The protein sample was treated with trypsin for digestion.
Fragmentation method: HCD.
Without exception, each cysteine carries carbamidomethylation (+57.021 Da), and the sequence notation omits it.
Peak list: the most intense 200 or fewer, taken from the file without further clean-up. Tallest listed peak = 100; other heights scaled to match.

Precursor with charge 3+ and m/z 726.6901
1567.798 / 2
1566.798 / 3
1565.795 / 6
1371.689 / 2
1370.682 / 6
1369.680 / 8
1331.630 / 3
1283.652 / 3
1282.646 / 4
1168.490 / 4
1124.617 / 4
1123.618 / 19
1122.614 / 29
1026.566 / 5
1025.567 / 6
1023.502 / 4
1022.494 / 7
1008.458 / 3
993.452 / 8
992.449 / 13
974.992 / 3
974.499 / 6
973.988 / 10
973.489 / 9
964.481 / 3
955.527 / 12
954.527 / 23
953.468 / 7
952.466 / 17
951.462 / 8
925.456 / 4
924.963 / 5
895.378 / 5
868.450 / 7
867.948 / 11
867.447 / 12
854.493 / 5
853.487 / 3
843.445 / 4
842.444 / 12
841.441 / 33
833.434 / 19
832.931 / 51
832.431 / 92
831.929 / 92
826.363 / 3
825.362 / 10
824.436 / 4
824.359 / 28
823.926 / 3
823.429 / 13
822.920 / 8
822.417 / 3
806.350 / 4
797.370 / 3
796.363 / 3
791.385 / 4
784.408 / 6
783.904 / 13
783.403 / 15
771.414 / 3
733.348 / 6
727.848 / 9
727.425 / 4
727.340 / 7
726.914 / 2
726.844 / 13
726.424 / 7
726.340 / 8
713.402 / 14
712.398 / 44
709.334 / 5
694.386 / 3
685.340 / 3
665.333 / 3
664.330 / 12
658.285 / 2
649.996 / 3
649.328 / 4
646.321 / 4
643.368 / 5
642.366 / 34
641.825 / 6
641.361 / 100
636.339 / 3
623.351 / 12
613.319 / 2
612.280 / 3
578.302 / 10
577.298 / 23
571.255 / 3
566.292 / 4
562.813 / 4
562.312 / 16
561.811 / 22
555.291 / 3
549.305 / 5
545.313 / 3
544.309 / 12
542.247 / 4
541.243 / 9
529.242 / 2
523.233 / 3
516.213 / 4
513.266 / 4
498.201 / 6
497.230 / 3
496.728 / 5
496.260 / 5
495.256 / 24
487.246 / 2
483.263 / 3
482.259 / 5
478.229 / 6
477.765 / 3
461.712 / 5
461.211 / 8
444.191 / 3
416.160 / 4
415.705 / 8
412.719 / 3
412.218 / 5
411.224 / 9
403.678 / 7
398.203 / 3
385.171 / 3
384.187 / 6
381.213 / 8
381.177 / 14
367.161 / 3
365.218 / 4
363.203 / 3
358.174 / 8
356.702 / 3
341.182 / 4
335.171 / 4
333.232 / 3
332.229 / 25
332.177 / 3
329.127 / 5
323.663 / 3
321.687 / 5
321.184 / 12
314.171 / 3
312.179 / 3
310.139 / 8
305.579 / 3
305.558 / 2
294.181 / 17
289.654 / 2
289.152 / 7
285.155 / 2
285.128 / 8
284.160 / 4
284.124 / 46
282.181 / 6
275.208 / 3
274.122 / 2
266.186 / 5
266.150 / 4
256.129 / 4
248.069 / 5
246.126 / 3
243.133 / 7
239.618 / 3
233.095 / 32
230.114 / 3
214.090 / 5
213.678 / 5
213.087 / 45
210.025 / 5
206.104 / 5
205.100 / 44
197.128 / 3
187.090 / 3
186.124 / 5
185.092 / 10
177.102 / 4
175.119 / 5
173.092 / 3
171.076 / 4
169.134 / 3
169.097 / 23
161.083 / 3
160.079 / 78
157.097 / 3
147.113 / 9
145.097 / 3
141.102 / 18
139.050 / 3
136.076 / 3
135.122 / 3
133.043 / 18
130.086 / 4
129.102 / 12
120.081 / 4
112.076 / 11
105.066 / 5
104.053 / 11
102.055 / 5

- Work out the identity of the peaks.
  147.11  y1
275.21  y2
332.23  y3
544.31  y5
641.36  y6
321.18  y6^2+
712.40  y7
356.70  y7^2+
841.44  y8
954.53  y9
477.77  y9^2+
1025.57  y10
1122.61  y11
561.81  y11^2+
1282.65  y12
641.83  y12^2+
1369.68  y13
685.34  y13^2+
1565.80  y15
783.40  y15^2+
831.93  y16^2+
867.45  y17^2+
924.96  y18^2+
973.49  y19^2+
649.33  y19^3+
233.10  b2
516.21  b5
129.10  y1-18
130.09  y1-17
623.35  y6-18
312.18  y6-18^2+
694.39  y7-18
823.43  y8-18
412.22  y8-18^2+
822.92  y16-18^2+
964.48  y19-18^2+
498.20  b5-18
205.10  a2
141.10  AP-28 internal
169.10  AP internal
169.13  PV-28 internal
185.09  PD-28 internal
186.12  GK internal
197.13  PV internal
213.09  PD internal
243.13  LE internal
248.07  SC internal
266.15  APP internal
282.18  PAL internal
284.12  PDA internal
284.16  PVS internal
294.18  PPV internal
310.14  PPD internal
314.17  ALE internal
329.13  CPA internal
365.22  APPV internal
367.16  PPDG internal
381.18  PDAP internal
381.21  PPVS internal
385.17  TPDA internal
398.20  PDGK internal
411.22  PALE internal
416.16  SCPA internal
444.19  PVSC internal
478.23  PDAPP internal
482.26  PALEA internal
495.26  PPDGK internal
541.24  PPVSC internal
577.30  PDAPPV internal
612.28  PVSCPA internal
102.06  imm(E)
104.05  imm(M)
133.04  imm(C(cam))
206.10  a2 isotope
214.09  PD internal isotope
285.13  PDA internal isotope
321.69  y6^2+ isotope
333.23  y3 isotope
412.72  y8-18^2+ isotope
483.26  PALEA internal isotope
496.26  PPDGK internal isotope
542.25  PPVSC internal isotope
545.31  y5 isotope
562.31  y11^2+ isotope
562.81  y11^2+ 2nd isotope
578.30  PDAPPV internal isotope
642.37  y6 isotope
643.37  y6 2nd isotope
713.40  y7 isotope
783.90  y15^2+ isotope
784.41  y15^2+ 2nd isotope
824.44  y8-18 isotope
832.43  y16^2+ isotope
832.93  y16^2+ 2nd isotope
833.43  y16^2+ 3rd isotope
842.44  y8 isotope
843.45  y8 2nd isotope
867.95  y17^2+ isotope
868.45  y17^2+ 2nd isotope
925.46  y18^2+ isotope
955.53  y9 isotope
973.99  y19^2+ isotope
974.50  y19^2+ 2nd isotope
974.99  y19^2+ 3rd isotope
1026.57  y10 isotope
1123.62  y11 isotope
1124.62  y11 2nd isotope
1283.65  y12 isotope
1370.68  y13 isotope
1371.69  y13 2nd isotope
1566.80  y15 isotope
1567.80  y15 2nd isotope

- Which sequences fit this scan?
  {"MTPDAPPVSCPALEAPPDGKK": 0.99}